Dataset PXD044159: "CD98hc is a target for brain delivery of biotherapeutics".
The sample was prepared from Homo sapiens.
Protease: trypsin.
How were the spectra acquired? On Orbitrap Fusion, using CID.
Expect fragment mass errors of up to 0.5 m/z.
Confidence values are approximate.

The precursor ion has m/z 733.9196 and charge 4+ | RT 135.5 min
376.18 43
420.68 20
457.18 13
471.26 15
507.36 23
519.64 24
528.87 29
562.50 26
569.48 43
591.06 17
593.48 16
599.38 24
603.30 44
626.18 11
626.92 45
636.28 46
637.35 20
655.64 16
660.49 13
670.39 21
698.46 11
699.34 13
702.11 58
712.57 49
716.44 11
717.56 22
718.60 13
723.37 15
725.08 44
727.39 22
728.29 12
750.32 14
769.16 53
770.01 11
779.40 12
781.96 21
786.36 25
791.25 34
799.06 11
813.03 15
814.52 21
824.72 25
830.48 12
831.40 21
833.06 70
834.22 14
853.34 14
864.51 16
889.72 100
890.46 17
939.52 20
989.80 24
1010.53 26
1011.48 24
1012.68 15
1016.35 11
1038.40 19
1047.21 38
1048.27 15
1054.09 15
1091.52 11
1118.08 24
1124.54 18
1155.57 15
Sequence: (tmt)-AGLQQLDTVLQLNERPVEHWK(tmt)
Est. probability: 0.90
Modified residues: a TMT 6/10/11-plex tag on the N-terminus and a TMT 6/10/11-plex tag on K21; Molecular formula: C126[13C]8H216N34[15N]2O37; Precursor error: +5.3 ppm; Explained intensity: 36%; Cleavages seen: 13 of 20
Interpreted peaks: 376.18 (y1), 562.50 (y2), 699.34 (y3), 591.06 (y7(2+)), 712.57 (y9(2+)), 769.16 (y10(2+)), 833.06 (y11(2+)), 889.72 (y12(2+)), 989.80 (y14(2+)), 1047.21 (y15(2+)), 471.26 (b3), 599.38 (b4), 727.39 (b5), 1155.57 (b9), 791.25 (b19(3+)), 728.29 (b5 13C)